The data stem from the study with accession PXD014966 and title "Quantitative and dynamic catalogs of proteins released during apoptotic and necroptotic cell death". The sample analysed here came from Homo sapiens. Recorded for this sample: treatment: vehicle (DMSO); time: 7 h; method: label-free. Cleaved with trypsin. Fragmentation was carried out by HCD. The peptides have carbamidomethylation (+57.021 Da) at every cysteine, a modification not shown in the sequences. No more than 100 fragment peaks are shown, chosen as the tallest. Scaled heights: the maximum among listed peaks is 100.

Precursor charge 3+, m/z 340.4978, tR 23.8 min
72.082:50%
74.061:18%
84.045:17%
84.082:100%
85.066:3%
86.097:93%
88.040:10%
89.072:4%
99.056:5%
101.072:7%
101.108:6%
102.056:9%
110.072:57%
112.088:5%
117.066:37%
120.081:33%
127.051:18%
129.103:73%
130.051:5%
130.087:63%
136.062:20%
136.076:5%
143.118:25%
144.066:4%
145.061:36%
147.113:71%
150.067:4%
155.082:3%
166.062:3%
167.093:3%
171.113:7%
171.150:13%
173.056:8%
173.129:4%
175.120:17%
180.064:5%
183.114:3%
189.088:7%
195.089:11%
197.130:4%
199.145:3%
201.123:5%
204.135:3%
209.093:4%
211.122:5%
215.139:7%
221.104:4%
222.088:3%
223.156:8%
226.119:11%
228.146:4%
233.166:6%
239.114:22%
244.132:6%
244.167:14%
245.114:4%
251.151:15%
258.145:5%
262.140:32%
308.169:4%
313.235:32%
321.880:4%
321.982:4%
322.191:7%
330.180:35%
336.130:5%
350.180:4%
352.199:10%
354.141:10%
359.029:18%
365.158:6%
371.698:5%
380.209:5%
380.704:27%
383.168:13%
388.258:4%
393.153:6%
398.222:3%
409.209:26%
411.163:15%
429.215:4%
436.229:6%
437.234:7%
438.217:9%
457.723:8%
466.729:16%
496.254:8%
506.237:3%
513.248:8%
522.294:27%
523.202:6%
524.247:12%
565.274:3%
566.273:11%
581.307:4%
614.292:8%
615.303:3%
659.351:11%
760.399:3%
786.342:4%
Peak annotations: 147.113 y1; 74.061 y1²⁺; 262.140 y2; 409.209 y3; 522.294 y4; 659.351 y5; 330.180 y5²⁺; 760.399 y6; 380.704 y6²⁺; 438.217 y7²⁺; 466.729 y8²⁺; 145.061 b2; 129.103 y1-H2O; 130.087 y1-NH3; 244.132 y2-H2O; 245.114 y2-NH3; 371.698 y6-H2O²⁺; 429.215 y7-H2O²⁺; 457.723 y8-H2O²⁺; 127.051 b2-H2O; 117.066 a2; 173.056 int(GD); 221.104 int(TH-H2O); 223.156 int(HL-CO); 239.114 int(TH); 251.151 int(HL); 336.130 int(DTH-H2O); 352.199 int(THL); 354.141 int(DTH); 398.222 int(HLF); 411.163 int(GDTH); 513.248 int(HLFD); 84.082 imm K-NH3; 86.097 imm L/I; 88.040 imm D; 101.108 imm K; 110.072 imm H; 120.081 imm F
Assignment: SGDTHLFDK, probability 99%
Formula: C44H66N12O16 | Error: -0.4 ppm | Intensity explained: 65% | Backbone bonds with an ion: 8 of 8 | Source protein: Phosphatidylinositol-3,5-bisphosphate 3-phosphatase MTMR14 (MTMR14, Q8NCE2) | Protein's organism: Homo sapiens | Neutral mass: 1018.472 Da | Stretches of unproven order: none